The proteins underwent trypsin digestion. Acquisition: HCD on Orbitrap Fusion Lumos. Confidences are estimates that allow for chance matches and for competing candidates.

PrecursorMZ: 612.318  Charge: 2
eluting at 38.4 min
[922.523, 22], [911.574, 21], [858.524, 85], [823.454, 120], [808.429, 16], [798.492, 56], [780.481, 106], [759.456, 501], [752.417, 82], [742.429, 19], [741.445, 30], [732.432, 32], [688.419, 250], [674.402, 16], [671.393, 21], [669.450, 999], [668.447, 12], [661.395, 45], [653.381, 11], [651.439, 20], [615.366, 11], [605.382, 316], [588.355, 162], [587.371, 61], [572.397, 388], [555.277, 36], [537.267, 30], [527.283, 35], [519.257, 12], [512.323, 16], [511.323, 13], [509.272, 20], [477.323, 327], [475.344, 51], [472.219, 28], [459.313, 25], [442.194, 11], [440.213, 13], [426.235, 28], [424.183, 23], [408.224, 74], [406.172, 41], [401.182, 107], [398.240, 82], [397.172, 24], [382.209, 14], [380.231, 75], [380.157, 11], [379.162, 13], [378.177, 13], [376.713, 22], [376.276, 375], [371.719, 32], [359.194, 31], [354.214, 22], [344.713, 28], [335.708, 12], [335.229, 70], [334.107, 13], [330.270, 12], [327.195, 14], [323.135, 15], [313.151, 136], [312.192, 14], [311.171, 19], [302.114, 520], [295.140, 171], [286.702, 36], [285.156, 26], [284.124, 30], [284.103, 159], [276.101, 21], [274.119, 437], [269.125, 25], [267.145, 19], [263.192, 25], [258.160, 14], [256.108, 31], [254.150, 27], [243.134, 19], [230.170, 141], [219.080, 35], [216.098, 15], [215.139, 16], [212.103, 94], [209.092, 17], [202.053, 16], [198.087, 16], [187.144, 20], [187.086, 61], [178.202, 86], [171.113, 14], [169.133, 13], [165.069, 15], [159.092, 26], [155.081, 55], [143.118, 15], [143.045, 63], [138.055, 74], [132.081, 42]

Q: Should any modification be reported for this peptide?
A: Yes - oxidation on M5 and a TMT 6/10/11-plex tag on K8.

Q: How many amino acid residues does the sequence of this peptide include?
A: 8 residues in total.

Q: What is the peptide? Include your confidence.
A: DWVAM[Oxidation]QTK[TMT6plex], confident

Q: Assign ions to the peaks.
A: 159.092 imm. W, 230.170 tag ion, 274.119 a2, 284.103 b2-18, 302.114 b2, 344.713 y4-64^2, 376.276 y1, 376.713 y4^2, 401.182 b3, 459.313 y2-18, 472.219 b4, 477.323 y2, 587.371 y3-18, 588.355 y3-17, 605.382 y3, 688.419 y4-64, 752.417 y4, 759.456 y5-64, 823.454 y5, 858.524 y6-64, 922.523 y6

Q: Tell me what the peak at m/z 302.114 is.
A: m/z 302.114 corresponds to b2, i.e. the first 2 residues (DW), charge 1+.

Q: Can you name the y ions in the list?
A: y1, y2, y3, y4, y5 and y6.

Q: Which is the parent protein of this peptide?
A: Cytochrome c oxidase subunit 4 isoform 1, mitochondrial (Cox4i1, P19783), residues 136 to 143.

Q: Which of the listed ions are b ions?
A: b2, b3 and b4.